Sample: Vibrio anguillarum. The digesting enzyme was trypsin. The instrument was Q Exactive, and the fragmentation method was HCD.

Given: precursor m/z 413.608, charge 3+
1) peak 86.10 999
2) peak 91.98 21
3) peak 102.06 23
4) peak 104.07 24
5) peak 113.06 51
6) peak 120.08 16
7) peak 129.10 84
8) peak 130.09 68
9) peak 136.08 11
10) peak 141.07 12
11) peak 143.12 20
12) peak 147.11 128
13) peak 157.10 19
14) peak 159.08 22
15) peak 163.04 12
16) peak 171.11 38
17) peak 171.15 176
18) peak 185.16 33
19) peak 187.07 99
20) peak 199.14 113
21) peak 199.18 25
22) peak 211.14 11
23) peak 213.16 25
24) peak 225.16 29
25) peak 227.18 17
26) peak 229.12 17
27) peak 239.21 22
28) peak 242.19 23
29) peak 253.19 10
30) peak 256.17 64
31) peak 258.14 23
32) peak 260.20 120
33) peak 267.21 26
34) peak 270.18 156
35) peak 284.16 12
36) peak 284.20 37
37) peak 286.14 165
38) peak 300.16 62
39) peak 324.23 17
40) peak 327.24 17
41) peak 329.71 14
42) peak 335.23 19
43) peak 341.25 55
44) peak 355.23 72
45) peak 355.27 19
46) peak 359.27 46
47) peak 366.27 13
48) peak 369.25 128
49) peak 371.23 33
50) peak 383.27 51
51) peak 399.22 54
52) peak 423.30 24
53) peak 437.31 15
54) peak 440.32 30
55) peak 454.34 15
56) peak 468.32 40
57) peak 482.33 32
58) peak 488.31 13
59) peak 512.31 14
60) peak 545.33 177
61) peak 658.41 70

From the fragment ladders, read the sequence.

The precursor appears at m/z 413.608 with charge 3+; its neutral mass is 1237.802 Da.

y ions read from the C-terminal end; the starting point is water plus a proton (19.018):
y1 147.11: +128.09 = K
y2 260.20: +113.09 = L/I
y3 359.27: +99.07 = V
y4 488.31: +129.04 = E
y5 545.33: +57.02 = G
y6 658.41: +113.08 = L/I
Going from the last y ion to the whole peptide (MH+): 580.40 = an unassigned stretch

b ions, from the N-terminus, starting at a proton (1.007):
b2 199.14: +198.13 = a gap consistent with V + V
b 355.23: +156.09 = a gap that fits R, or G + V (order open)
b 468.32: +113.09 = L/I

Joining the ladders at b 468.32 and y 658.41: 113.09 = L/I

The steps fix <gap 198.13><gap 156.09>LLLGEVLK, where a mass stands for residues that they leave open. L is written for L/I.

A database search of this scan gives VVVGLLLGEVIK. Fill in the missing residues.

The gap of 198.13 is VV, calculated 198.137.
The gap of 156.09 is VG, calculated 156.090.
The whole peptide comes to 1237.801 Da, against 1237.802 measured.

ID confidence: 99%
Matched peaks:
  86.10 imm. L/I
  102.06 imm. E
  129.10 y1-H2O
  130.09 y1-NH3
  143.12 internal-GL-CO
  147.11 y1
  157.10 internal-VG
  159.08 internal-GE-CO
  171.11 internal-GL
  171.15 a2
  185.16 internal-VI-CO
  187.07 internal-GE
  199.14 b2
  199.18 internal-LL-CO
  213.16 internal-VI
  227.18 internal-LL
  229.12 internal-EV
  242.19 y2-H2O
  256.17 internal-VVG
  260.20 y2
  270.18 internal-VGL
  284.20 internal-GLL
  286.14 internal-GEV
  300.16 internal-LGE
  327.24 a4
  329.71 y6²⁺
  341.25 y3-H2O
  355.23 b4
  359.27 y3
  369.25 internal-VVGL
  383.27 internal-VGLL
  399.22 internal-LGEV
  440.32 a5
  468.32 b5
  488.31 y4
  545.33 y5
  658.41 y6